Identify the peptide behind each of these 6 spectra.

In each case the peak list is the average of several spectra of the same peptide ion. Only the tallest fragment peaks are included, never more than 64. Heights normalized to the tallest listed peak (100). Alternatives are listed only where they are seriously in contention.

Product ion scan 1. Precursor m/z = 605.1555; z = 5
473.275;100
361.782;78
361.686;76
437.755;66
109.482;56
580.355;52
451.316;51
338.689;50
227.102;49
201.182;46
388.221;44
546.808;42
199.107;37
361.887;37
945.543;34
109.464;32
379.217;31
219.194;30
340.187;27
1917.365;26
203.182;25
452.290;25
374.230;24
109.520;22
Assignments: 451.316 [y1], 580.355 [y2], 338.689 [b3²⁺], 388.221 [b4²⁺], 437.755 [b5²⁺], 945.543 [b6], 473.275 [b6²⁺], 546.808 [b7²⁺], 379.217 [b4-H2O²⁺], 199.107 [internal-PT], 227.102 [internal-PE], 340.187 [internal-PEI]
Peptide: (itraq8)-FHSVVAFLPTVSTVLSPEIIEK(itraq8)
ID confidence: 90%
Other candidates: none in contention
Mods: an iTRAQ 8-plex tag on the N-terminus and an iTRAQ 8-plex tag on K22
Order not shown by the fragments: F1-S3, L8-I20

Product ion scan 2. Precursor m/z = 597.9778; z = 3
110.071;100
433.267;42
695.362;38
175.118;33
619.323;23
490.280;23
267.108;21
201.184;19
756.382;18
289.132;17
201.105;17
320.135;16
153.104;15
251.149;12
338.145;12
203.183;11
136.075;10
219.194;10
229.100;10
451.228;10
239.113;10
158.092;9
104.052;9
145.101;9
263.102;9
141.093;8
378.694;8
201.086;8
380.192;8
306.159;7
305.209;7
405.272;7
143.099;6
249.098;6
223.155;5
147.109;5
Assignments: 175.118 [y1], 306.159 [y2], 490.280 [y4], 619.323 [y5], 756.382 [y6], 378.694 [y6²⁺], 433.267 [b1], 695.362 [b3], 158.092 [y1-NH3], 289.132 [y2-NH3], 405.272 [a1], 201.086 [internal-EA], 201.105 [internal-PM-CO], 223.155 [internal-LH-CO], 229.100 [internal-PM], 239.113 [internal-HE-CO], 249.098 [internal-HE-H2O], 251.149 [internal-LH], 263.102 [internal-FD], 267.108 [internal-HE], 320.135 [internal-HEA-H2O], 338.145 [internal-HEA], 380.192 [internal-LHE], 451.228 [internal-LHEA], 104.052 [imm. M], 110.071 [imm. H], 305.209 [whole tag]
Peptide: (itraq8)-QFDPMLHEAIMR
ID confidence: 99%
Other candidates: none in contention
Mods: an iTRAQ 8-plex tag on the N-terminus
Order not shown by the fragments: F2-D3, P4-L6, A9-I10

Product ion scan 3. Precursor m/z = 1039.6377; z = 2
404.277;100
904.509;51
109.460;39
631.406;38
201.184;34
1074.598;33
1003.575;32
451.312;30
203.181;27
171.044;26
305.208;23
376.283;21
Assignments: 451.312 [y1], 404.277 [b1], 631.406 [b3], 904.509 [b6], 1003.575 [b7], 1074.598 [b8], 376.283 [a1], 305.208 [whole tag]
Peptide: (itraq8)-VQVSEGVAVVELLK(itraq8)
ID confidence: 90%
Other candidates: none in contention
Mods: an iTRAQ 8-plex tag on the N-terminus and an iTRAQ 8-plex tag on K14
Order not shown by the fragments: Q2-V3, S4-G6, V9-L13

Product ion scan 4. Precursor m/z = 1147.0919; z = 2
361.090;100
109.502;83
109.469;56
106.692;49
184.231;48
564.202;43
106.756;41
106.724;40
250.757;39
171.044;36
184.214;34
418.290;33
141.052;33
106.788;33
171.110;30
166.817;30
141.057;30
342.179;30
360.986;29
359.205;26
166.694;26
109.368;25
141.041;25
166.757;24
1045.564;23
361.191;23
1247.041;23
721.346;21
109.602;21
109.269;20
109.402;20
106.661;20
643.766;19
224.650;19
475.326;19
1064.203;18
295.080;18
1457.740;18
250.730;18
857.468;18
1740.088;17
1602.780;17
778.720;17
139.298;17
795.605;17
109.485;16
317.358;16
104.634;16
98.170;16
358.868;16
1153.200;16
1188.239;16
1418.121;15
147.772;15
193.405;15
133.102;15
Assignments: 359.205 [y3], 857.468 [y8], 1602.780 [y14], 418.290 [b1], 475.326 [b2], 342.179 [y3-NH3]
Peptide: (itraq8)-LGTDSYNFSFAQVLSPSR
ID confidence: 90%
Other candidates: none in contention
Mods: an iTRAQ 8-plex tag on the N-terminus
Order not shown by the fragments: T3-D4, S5-F10, A11-S15, P16-R18

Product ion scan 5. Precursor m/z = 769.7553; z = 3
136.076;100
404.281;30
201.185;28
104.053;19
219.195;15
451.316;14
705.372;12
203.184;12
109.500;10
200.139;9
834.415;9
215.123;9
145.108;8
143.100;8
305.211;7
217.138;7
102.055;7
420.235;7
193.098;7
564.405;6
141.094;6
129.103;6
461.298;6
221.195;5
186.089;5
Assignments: 451.316 [y1], 564.405 [y2], 404.281 [b1], 461.298 [b2], 705.372 [b4], 834.415 [b5], 186.089 [internal-AN], 102.055 [imm. E], 104.053 [imm. M], 136.076 [imm. Y], 305.211 [whole tag]
Peptide: (itraq8)-VGEDEFGYMLANILK(itraq8)
ID confidence: 90%
Other candidates: none in contention
Mods: an iTRAQ 8-plex tag on the N-terminus and an iTRAQ 8-plex tag on K15
Order not shown by the fragments: E3-D4, F6-I13

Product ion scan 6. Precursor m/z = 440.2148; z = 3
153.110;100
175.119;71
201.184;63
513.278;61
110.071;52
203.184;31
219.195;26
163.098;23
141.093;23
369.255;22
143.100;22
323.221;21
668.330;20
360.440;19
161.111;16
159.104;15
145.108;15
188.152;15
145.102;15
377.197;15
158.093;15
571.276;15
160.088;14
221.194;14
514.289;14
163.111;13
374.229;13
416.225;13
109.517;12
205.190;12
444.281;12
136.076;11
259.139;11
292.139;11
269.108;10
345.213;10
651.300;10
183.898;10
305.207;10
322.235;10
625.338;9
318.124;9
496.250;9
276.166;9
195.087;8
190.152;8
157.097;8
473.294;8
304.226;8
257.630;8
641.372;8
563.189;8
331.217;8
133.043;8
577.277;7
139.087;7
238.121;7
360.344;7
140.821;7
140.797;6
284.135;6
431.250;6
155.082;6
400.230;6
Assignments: 175.119 [y1], 377.197 [y3], 257.630 [y4²⁺], 571.276 [y5], 668.330 [y6], 651.300 [b3], 158.093 [y1-NH3], 496.250 [y4-H2O], 110.071 [imm. H], 133.043 [imm. C(cam)], 305.207 [whole tag]
Peptide: (itraq8)-C(cam)GEPGHMAR
ID confidence: 99%
Other candidates: none in contention
Mods: an iTRAQ 8-plex tag on the N-terminus and carbamidomethylation on C1
Order not shown by the fragments: C1-E3, M7-A8

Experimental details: Origin (species): Arabidopsis thaliana. Dissociation method: HCD.